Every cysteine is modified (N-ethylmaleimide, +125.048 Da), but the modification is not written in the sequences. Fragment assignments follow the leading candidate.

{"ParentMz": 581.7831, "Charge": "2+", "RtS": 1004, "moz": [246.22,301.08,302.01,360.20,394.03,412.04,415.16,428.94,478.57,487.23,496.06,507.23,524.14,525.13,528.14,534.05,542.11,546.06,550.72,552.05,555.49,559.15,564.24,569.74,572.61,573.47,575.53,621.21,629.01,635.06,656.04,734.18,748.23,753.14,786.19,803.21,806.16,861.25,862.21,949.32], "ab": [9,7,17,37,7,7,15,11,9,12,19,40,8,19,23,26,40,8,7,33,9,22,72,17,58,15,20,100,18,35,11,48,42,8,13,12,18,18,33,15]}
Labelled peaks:
246.22	y2+
360.20	y3+
507.23	y4+
621.21	y5+
734.18	y6+
862.21	y7+
496.06	y8++
301.08	b3+
428.94	b4+
542.11	b5+
656.04	b6+
803.21	b7+
412.04	b4-NH3+
524.14	b5-H2O+
525.13	b5-NH3+
786.19	b7-NH3+
572.61	p-H2O++
Candidate: GNEQINFNAR (99%)
Formula: C48H75N17O17
Theoretical neutral mass: 1161.5527 Da
Matched intensity: 50%
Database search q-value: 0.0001
Neutral mass: 1161.552 Da

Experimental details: For digestion, trypsin was used. Which instrument and fragmentation? Orbitrap Fusion Lumos and CID. Fragment masses are of low resolution, good to about 0.5 m/z.